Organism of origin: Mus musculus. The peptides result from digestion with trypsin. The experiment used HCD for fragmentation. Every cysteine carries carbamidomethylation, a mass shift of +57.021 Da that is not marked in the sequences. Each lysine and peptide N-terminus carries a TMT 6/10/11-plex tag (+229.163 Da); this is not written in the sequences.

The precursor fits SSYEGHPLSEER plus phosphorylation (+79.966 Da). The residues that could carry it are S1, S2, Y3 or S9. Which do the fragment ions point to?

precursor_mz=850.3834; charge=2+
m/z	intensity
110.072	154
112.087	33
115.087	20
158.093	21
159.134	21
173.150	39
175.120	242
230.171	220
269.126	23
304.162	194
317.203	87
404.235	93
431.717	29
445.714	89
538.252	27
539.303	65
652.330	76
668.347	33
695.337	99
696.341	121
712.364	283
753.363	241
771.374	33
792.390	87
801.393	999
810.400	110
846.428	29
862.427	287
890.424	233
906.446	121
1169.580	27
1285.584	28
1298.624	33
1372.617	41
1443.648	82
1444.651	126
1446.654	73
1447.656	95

The observation of b4 at 696.341, b5 at 753.363 and b6 at 890.424 is consistent with S9 and inconsistent with Y3. ion(s): b4 at 696.341, b5 at 753.363 and b6 at 890.424 | fits: S9 | does not fit: S2. S9, not S1, is consistent with b4 at 696.341, b5 at 753.363 and b6 at 890.424. S9 is the modified position, so the peptide reads SSYEGHPLS(ph)EER.

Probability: 0.99
Ion assignments: 110.072 imm(H), 112.087 imm(R-NH3), 158.093 y1-NH3, 175.120 y1, 230.171 whole tag, 304.162 y2, 317.203 b1, 404.235 b2, 445.714 b6 2+, 539.303 a3, 668.347 a4, 696.341 b4, 712.364 y6-H3PO4, 753.363 b5, 801.393 precursor-H3PO4 2+, 862.427 a6, 890.424 b6, 906.446 y8-H3PO4, 1169.580 b9-H3PO4, 1285.584 y11-H3PO4, 1298.624 b10-H3PO4